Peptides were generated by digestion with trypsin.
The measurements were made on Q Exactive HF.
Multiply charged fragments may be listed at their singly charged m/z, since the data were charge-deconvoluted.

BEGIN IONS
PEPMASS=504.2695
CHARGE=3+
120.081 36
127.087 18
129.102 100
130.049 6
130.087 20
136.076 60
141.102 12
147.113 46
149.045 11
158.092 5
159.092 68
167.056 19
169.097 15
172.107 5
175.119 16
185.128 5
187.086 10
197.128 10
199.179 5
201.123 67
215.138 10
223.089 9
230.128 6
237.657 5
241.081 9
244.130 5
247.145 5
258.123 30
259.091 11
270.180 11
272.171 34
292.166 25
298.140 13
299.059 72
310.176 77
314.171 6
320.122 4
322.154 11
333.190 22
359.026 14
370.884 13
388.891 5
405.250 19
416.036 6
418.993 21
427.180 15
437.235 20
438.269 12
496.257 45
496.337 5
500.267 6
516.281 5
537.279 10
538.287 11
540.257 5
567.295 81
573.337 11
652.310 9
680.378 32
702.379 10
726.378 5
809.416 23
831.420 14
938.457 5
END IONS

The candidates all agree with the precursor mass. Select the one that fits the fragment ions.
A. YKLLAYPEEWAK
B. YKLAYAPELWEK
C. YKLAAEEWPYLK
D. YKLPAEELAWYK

(D)
Ion types: b and y; matched: 3 for A, 3 for B, 4 for C and 12 for D.

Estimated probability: 0.99
Fragment ions:
129.102  y1-H2O
130.087  y1-NH3
136.076  Imm-Y
141.102  int. PA-CO
147.113  y1
159.092  Imm-W
169.097  int. PA
185.128  int. LA
230.128  int. AW-CO
241.081  int. EE-H2O
258.123  int. AW
259.091  int. EE
292.166  b2
298.140  int. PAE
310.176  y2
314.171  int. ELA
405.250  b3
427.180  int. PAEE
496.257  y3
567.295  y4
573.337  b5
680.378  y5
702.379  b6
809.416  y6
831.420  b7
938.457  y7